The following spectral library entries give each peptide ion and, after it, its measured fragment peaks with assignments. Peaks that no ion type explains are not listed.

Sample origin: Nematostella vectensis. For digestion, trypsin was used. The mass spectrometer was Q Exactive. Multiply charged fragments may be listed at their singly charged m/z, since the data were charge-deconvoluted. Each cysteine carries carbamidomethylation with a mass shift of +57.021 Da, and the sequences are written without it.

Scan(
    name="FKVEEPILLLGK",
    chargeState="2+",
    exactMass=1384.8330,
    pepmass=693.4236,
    m_z=[120.081, 129.102, 130.086, 147.113, 204.134, 276.171, 317.218, 324.229, 375.240, 430.302, 437.313, 543.388, 633.327, 753.523, 882.564, 956.541, 1011.610, 1110.677, 1182.712, 1238.772],
    relInt=[25, 100, 4, 7, 14, 31, 10, 3, 16, 8, 4, 4, 3, 20, 9, 5, 21, 42, 3, 13],
    label=["imm F", "y1-H2O", "y1-NH3", "y1", "y2", "b2", "y3", "int PIL", "b3", "y4", "int PILL", "y5", "b5", "y7", "y8", "b8", "y9", "y10", "b10", "y11"]
)
Est. probability: 0.99

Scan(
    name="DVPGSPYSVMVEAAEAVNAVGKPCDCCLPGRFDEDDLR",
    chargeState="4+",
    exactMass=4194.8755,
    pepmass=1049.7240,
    m_z=[288.203, 403.230, 502.228, 647.299, 1022.133, 1055.154, 1190.539, 1432.654, 1652.711, 2024.817, 2209.931, 2309.012, 2593.138, 2664.200, 2793.229, 2935.299, 3163.419, 3294.458, 3393.527, 3480.566, 3740.692, 3809.693, 3827.717, 3963.780, 3981.789],
    relInt=[16, 2, 2, 2, 2, 1, 2, 2, 6, 18, 12, 6, 2, 1, 3, 3, 13, 26, 8, 8, 29, 8, 5, 9, 100],
    label=["y2", "y3", "int PGSPY", "y5", "y27(3+)", "y28(3+)", "y20(2+)", "y25(2+)", "y13", "y16", "y18", "y19", "y22", "y23", "y24", "y26", "y28", "y29", "y30", "y31", "y33", "y34-H2O", "y34", "y36-H2O", "y36"]
)
Est. probability: 0.98

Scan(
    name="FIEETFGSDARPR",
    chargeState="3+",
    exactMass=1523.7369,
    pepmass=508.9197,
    m_z=[120.081, 175.119, 215.139, 233.165, 243.134, 249.123, 261.161, 272.171, 499.309, 741.363, 758.389, 905.459, 1006.510, 1135.551, 1246.579, 1264.591, 1377.668],
    relInt=[79, 9, 5, 49, 5, 4, 6, 6, 22, 6, 9, 11, 20, 29, 31, 100, 16],
    label=["imm F", "y1", "int IE-CO", "a2", "int IE", "int TF", "b2", "y2", "y4", "y7-NH3", "y7", "y8", "y9", "y10", "y11-H2O", "y11", "y12"]
)
Est. probability: 0.99

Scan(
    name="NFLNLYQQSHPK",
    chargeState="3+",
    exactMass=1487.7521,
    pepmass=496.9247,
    m_z=[110.072, 120.081, 129.102, 130.087, 136.076, 147.113, 234.124, 244.165, 262.119, 375.201, 381.221, 468.255, 557.786, 596.316, 707.345, 724.371, 887.437],
    relInt=[22, 100, 44, 12, 70, 18, 29, 26, 8, 5, 6, 7, 6, 10, 9, 15, 23],
    label=["imm H", "imm F", "y1-H2O", "y1-NH3", "imm Y", "y1", "a2", "y2", "b2", "b3", "y3", "y4", "y9(2+)", "y5", "y6-NH3", "y6", "y7"]
)
Est. probability: 0.99

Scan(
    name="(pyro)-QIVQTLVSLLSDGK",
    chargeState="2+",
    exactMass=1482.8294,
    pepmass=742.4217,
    m_z=[204.135, 228.134, 319.161, 324.192, 406.194, 519.276, 535.290, 553.297, 648.374, 719.396, 818.457, 931.544, 1032.580],
    relInt=[12, 35, 15, 12, 54, 16, 72, 17, 33, 100, 69, 14, 35],
    label=["y2", "int VQ", "y3", "b3", "y4", "y5", "b5-H2O", "b5", "b6-H2O", "y7", "y8", "y9", "y10"]
)
Est. probability: 0.99

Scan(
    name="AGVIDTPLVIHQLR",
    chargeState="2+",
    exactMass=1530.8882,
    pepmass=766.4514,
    m_z=[175.119, 200.139, 217.081, 228.134, 288.202, 310.213, 313.223, 341.219, 416.263, 428.249, 456.248, 538.832, 553.321, 557.293, 652.891, 666.404, 757.447, 878.556, 975.610, 1058.645, 1076.658, 1191.686, 1304.759],
    relInt=[7, 4, 1, 34, 2, 2, 7, 8, 2, 2, 2, 9, 15, 4, 7, 16, 1, 4, 100, 3, 15, 39, 5],
    label=["y1", "a3", "int DT", "b3", "y2", "int PLV", "a4", "b4", "y3", "a5", "b5", "y9(2+)", "y4", "b6", "y11(2+)", "y5", "prec-H2O(2+)", "y7", "y8", "y9-H2O", "y9", "y10", "y11"]
)
Est. probability: 0.99